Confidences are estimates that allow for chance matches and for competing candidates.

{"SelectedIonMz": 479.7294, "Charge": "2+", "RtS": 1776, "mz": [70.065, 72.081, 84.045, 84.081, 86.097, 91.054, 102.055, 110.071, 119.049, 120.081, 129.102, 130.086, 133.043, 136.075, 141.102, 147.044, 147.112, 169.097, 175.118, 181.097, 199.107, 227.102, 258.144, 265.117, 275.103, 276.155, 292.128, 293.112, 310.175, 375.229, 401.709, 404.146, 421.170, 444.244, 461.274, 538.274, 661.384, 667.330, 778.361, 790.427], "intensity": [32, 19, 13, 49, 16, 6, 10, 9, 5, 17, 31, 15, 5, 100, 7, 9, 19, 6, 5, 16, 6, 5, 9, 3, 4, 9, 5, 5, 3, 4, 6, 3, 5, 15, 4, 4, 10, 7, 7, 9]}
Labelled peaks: y1 +K (147.112), y2 +E (276.155), y3 +V (375.229), y5 +EY (667.330), b2 +YQ (292.128), b3 +E (421.170), y1-H2O (129.102), y1-NH3 (130.086), y2-H2O (258.144), y6-NH3 (778.361), b2-NH3 (275.103), b3-NH3 (404.146), int(EY-CO) (265.117), int(EY) (293.112), Imm-V (72.081), Imm-E-H2O (84.045), Imm-K-NH3 (84.081), Imm-E (102.055), Imm-Y (136.075)
Best candidate: YQEYVEK
Match confidence: secure
Could also be: none
Theoretical neutral mass: 957.4444 Da
Error: -0.1 ppm
Intensity explained: 62%
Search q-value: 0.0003
Protein's organism: Mytilus edulis
Measured neutral mass: 957.444 Da
Order taken from the database: Y1-Q2

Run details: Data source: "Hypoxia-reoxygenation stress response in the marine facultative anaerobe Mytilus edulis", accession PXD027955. In terms of species, the sample is from Mytilus edulis. Recorded for this sample: material: digestive gland mitochondria; extract: phosphoprotein enrichment; treatment: normoxic control. Enzymatic digestion was performed using trypsin. Measurements were performed with Q Exactive as the instrument.